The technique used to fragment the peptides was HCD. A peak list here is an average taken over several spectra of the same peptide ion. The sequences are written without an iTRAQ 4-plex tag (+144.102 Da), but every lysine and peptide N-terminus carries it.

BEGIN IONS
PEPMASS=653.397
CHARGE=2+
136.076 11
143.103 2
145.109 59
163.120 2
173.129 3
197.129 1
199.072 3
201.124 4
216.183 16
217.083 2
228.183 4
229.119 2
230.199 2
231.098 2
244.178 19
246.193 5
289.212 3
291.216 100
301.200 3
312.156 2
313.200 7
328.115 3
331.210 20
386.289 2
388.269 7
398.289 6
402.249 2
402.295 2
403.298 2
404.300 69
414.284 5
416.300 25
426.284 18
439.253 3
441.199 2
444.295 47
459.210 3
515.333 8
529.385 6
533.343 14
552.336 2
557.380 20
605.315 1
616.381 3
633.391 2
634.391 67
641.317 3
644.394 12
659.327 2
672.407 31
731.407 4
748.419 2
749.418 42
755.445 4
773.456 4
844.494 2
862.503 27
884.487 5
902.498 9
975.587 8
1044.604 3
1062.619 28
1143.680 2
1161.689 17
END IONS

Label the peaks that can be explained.
291.216 y1 +K | 404.300 y2 +I | 533.343 y3 +E | 634.391 y4 +T | 749.418 y5 +D | 862.503 y6 +I | 975.587 y7 +L | 1062.619 y8 +S | 244.178 b1 +V | 331.210 b2 +S | 444.295 b3 +L | 557.380 b4 +I | 672.407 b5 +D | 773.456 b6 +T | 902.498 b7 +E | 386.289 y2-H2O | 515.333 y3-H2O | 616.381 y4-H2O | 731.407 y5-H2O | 844.494 y6-H2O | 1044.604 y8-H2O | 313.200 b2-H2O | 426.284 b3-H2O | 755.445 b6-H2O | 884.487 b7-H2O | 216.183 a1 | 416.300 a3 | 529.385 a4 | 644.394 prec-H2O 2+ | 173.129 internal-SL-CO | 199.072 internal-DT-H2O | 201.124 internal-SL | 217.083 internal-DT | 229.119 internal-ID | 231.098 internal-TE | 459.210 internal-IDTE | 145.109 tag ion

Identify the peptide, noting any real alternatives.
VSLIDTEIK (near certain)

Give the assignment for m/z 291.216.
At m/z 291.216: y1, corresponding to the last residue (K), charge 1+.

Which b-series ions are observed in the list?
b1, b2, b3, b4, b5, b6 and b7.